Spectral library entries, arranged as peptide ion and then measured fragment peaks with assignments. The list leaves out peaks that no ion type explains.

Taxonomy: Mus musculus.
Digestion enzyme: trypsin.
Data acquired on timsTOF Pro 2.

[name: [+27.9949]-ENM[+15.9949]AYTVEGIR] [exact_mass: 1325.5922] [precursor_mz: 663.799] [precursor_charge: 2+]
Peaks
272.085=206 (b2+)
345.225=158 (y3+)
419.118=381 (b3+)
473.129=180 (b4-NH3+)
490.160=199 (b4+)
585.281=102 (y10++)
631.805=159 (parent-CH4SO++)
654.790=192 (parent-H2O++)
674.380=999 (y6+)
837.445=569 (y7+)
891.445=105 (y8-NH3+)
908.476=625 (y8+)
964.378=72 (b8-H2O+)
1055.524=105 (y9+)
$$$$
How sure: 90%

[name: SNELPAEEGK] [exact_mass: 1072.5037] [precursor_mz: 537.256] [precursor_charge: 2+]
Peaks
202.081=11 (b2+)
314.097=71 (b3-NH3+)
331.122=189 (b3+)
416.210=12 (a4+)
427.178=52 (b4-NH3+)
444.205=47 (b4+)
462.218=36 (y4+)
528.741=12 (parent-NH3++)
533.254=60 (y5+)
612.297=29 (b6+)
630.307=999 (y6+)
743.391=210 (y7+)
854.417=21 (y8-H2O+)
872.433=156 (y8+)
$$$$
How sure: 99%

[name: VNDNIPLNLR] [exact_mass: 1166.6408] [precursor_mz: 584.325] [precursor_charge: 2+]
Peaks
230.075=12 (int. ND)
325.184=11 (int. NIP)
329.144=21 (b3+)
402.243=19 (y3+)
426.158=67 (b4-NH3+)
443.185=120 (b4+)
457.200=40 (int. NDNI)
515.327=33 (y4+)
528.275=76 (a5+)
539.245=40 (b5-NH3+)
556.268=99 (b5+)
595.353=35 (y5-NH3+)
612.380=999 (y5+)
725.463=100 (y6+)
839.507=101 (y7+)
954.533=159 (y8+)
1051.554=26 (y9-NH3+)
1068.579=30 (y9+)
$$$$
How sure: 99%

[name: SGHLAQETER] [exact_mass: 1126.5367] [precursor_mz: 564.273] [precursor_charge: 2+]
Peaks
282.117=67 (b3+)
395.199=59 (b4+)
405.207=22 (y3+)
466.239=42 (b5+)
534.248=23 (y4+)
662.305=45 (y5+)
733.343=271 (y6+)
846.427=150 (y7+)
983.483=164 (y8+)
1040.508=33 (y9+)
1127.537=999 (parent+)
$$$$
How sure: 99%